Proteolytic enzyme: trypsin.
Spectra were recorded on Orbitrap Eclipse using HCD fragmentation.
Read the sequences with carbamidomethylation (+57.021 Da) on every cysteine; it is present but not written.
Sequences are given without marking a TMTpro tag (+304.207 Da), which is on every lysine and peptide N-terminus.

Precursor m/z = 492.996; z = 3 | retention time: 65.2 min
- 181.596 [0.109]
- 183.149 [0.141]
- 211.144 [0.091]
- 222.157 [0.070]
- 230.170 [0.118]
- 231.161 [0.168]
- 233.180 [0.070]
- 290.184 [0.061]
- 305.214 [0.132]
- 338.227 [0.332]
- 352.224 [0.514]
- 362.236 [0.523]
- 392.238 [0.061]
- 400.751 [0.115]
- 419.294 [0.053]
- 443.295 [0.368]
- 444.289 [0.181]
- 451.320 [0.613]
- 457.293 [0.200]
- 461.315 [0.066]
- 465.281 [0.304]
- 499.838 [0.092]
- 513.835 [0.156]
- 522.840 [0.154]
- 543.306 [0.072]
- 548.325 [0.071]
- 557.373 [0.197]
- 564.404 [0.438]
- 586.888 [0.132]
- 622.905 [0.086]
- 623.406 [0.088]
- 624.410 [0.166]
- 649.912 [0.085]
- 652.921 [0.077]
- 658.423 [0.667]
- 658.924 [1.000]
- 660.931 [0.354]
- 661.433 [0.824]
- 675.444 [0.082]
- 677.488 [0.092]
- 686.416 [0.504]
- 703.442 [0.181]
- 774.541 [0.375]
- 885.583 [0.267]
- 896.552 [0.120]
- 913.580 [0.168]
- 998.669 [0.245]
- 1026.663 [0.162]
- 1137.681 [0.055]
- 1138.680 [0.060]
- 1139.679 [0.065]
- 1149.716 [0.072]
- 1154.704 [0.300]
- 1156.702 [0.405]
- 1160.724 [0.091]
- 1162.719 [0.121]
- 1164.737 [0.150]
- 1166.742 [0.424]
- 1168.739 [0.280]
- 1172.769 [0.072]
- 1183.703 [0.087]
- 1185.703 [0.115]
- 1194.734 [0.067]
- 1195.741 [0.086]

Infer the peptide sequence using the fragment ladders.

Taking the precursor at m/z 492.996 with its charge of 3+, we get a neutral mass of 1475.966 Da.

y ions read from the C-terminal end; the starting point is water plus a proton (19.018):
y1 451.320: +432.302 = K(+304.21)
y2 564.404: +113.084 = L/I
y3 677.488: +113.084 = L/I
y4 774.541: +97.053 = P
Delta mass, final y ion to intact peptide (MH+): 702.43 = a stretch of undetermined residues

b ladder from the N-terminus, baseline proton = 1.007:
b1 461.315: +460.308 = R with the terminal +304.21
b3 703.442: +242.127 = a mass that would fit E + L/I
b5 913.580: +210.138 = a mass that would fit L/I + P
b6 1026.663: +113.083 = L/I
Mass difference, last b ion to MH+ minus H2O: 432.30 = K(+304.21)

Combined: R[242.127 Da]PLLK. These steps give only the mass of each gap. Mass does not tell L from I, so L stands for either.

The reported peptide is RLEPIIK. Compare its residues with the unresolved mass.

- LE: calculated 242.127, observed 242.127
The peptide's calculated mass is 1475.968 Da.

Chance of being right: 0.99
Fragment annotation:
b1^2 231.161
whole tag 305.214
b3^2 352.224
b4-NH3^2 392.238
b4^2 400.751
y1 451.320
b5^2 457.293
b1 461.315
b6^2 513.835
b2-NH3 557.373
y2 564.404
a3 675.444
y3 677.488
b3-NH3 686.416
b3 703.442
y4 774.541
a5 885.583
b5-NH3 896.552
b5 913.580
a6 998.669
b6 1026.663